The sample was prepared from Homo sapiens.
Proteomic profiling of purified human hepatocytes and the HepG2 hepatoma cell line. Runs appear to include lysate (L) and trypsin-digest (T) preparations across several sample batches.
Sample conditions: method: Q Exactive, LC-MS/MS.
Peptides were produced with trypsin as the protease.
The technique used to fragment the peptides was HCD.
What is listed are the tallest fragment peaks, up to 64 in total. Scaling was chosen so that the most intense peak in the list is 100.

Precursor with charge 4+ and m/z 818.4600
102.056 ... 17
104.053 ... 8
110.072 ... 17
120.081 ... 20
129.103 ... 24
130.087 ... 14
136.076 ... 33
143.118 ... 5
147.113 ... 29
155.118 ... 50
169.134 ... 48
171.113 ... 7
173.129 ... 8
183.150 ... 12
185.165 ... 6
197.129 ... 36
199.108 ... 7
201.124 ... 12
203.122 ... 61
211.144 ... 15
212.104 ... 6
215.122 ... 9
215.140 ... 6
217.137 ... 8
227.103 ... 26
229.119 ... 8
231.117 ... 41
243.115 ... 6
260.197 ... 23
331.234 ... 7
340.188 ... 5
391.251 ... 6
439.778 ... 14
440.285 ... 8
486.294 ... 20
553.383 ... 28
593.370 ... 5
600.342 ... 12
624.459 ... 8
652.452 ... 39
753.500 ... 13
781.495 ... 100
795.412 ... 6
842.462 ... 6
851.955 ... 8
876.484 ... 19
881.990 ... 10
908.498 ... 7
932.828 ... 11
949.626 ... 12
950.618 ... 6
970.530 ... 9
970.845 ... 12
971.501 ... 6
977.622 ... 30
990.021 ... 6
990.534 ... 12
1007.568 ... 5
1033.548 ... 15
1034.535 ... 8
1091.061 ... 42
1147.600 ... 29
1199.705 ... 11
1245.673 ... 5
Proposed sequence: VRALLVEPVIN(+0.98)SYLLAERDLYLENPEIK
Confidence: confident
Chemical formula: C150H244N36O45; Theoretical neutral mass: 3269.7911 Da; Mass error: +6.0 ppm; Matched intensity: 63%; Protein: Protein-glutamine gamma-glutamyltransferase 2 (TGM2, P21980)
Labelled peaks: 781.495 (b7); 169.134 (int. PV-CO); 1091.061 (y18^2); 652.452 (b6); 197.129 (int. PV); 136.076 (immonium Y); 977.622 (b9); 1147.600 (y19^2); 147.113 (y1); 553.383 (b5); 227.103 (int. EP); 129.103 (y1-H2O); 260.197 (y2); 486.294 (y4); 102.056 (immonium E); 1033.548 (y17^2); 130.087 (y1-NH3); 439.778 (b8^2); 753.500 (a7); 201.124 (int. VE-CO); 600.342 (y5); 949.626 (a9); 851.955 (y14^2); 624.459 (a6); 229.119 (int. VE); 199.108 (int. EP-CO); 908.498 (y15^2); 391.251 (b7^2); 795.412 (y13^2); 842.462 (y7); 990.021 (y16^2); 212.104 (int. NP); 340.188 (int. PEI); 1245.673 (y21^2)